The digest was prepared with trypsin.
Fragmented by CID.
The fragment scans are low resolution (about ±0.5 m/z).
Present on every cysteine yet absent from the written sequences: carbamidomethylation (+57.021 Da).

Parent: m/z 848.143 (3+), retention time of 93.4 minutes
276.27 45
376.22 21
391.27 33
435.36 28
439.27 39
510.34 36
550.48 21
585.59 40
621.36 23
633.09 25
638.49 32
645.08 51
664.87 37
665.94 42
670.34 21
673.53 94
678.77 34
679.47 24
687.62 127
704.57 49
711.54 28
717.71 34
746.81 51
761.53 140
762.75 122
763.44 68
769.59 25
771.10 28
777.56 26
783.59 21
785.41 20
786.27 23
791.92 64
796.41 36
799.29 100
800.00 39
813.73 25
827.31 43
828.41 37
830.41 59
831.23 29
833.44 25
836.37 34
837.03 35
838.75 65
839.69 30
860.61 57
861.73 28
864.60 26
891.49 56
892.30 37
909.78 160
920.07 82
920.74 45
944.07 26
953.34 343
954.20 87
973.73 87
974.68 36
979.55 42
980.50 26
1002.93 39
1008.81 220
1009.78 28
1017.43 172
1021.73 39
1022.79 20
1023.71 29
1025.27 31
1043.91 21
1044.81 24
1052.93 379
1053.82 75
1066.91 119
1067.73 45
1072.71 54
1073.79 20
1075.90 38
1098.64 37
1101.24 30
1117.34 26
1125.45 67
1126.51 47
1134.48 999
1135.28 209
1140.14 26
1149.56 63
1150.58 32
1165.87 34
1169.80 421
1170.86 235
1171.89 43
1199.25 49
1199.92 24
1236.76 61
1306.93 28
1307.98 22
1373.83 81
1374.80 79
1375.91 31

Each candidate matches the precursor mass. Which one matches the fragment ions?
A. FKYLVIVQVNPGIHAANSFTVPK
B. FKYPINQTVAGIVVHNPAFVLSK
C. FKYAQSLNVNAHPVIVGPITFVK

Best fit: C
Matched b and y fragment ions: 9 for A, 9 for B and 30 for C.

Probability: 99%
Peak identities:
y_6 704.57
y_7 +G 761.53
y_8 +V 860.61
y_9 +I 973.73
y_10 +V 1072.71
y_11 +P 1169.80
y_11++ 585.59
y_12 +H 1306.93
y_17++ 909.78
y_18++ +S 953.34
y_19++ +Q 1017.43
y_20++ +A 1052.93
y_21++ +Y 1134.48
y_22+++ +K 799.29
b_2 +FK 276.27
b_3 +Y 439.27
b_4 +A 510.34
b_5 +Q 638.49
b_11 1236.76
b_12 +H 1373.83
b_12++ 687.62
b_17++ 920.07
b_5-NH3 621.36
b_20-H2O++ 1066.91
y_8 isotope 861.73
y_9 isotope 974.68
y_10 isotope 1073.79
y_11 isotope 1170.86
y_12 isotope 1307.98
b_12 isotope 1374.80